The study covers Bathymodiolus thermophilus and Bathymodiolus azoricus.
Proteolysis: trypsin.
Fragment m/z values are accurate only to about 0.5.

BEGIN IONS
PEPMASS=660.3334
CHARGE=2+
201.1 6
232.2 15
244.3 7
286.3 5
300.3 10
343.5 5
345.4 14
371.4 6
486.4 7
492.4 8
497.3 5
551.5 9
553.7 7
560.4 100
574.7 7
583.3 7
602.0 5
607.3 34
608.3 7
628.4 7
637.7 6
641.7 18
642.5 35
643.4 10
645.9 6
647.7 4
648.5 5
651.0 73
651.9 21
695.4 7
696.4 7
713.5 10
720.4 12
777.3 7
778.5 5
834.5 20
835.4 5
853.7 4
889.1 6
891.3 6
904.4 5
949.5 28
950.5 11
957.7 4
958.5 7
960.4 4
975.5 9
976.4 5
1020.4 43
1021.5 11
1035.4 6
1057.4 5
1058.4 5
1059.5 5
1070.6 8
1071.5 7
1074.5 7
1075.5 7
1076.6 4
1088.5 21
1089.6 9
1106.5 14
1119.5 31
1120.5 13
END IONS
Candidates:
#1 TVVADNLDM[+15.9949]IGR: high
Mods: oxidation on M9
Elemental formula: C54H94N16O20S
Mass error: -2.2 ppm
Share of listed intensity explained: 68%
Backbone bonds with an ion: 9 of 11
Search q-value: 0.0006
Precursor neutral mass: 1318.652 Da
Identified fragments:
232.2  y2 +GR
345.4  y3 +I
492.4  y4 +M[+15.9949]
607.3  y5 +D
720.4  y6 +L
834.5  y7 +N
949.5  y8 +D
1020.4  y9 +A
1119.5  y10 +V
560.4  y10^2+
201.1  b2 +TV
300.3  b3 +V
371.4  b4 +A
486.4  b5 +D
713.5  b7 +NL
975.5  b9 +DM[+15.9949]
1088.5  b10 +I
551.5  y10-H2O^2+
583.3  b6-NH3
695.4  b7-H2O
696.4  b7-NH3
958.5  b9-NH3
1070.6  b10-H2O
651.0  prec-H2O^2+
608.3  y5 isotope
835.4  y7 isotope
950.5  y8 isotope
976.4  b9 isotope
1021.5  y9 isotope
1089.6  b10 isotope
1120.5  y10 isotope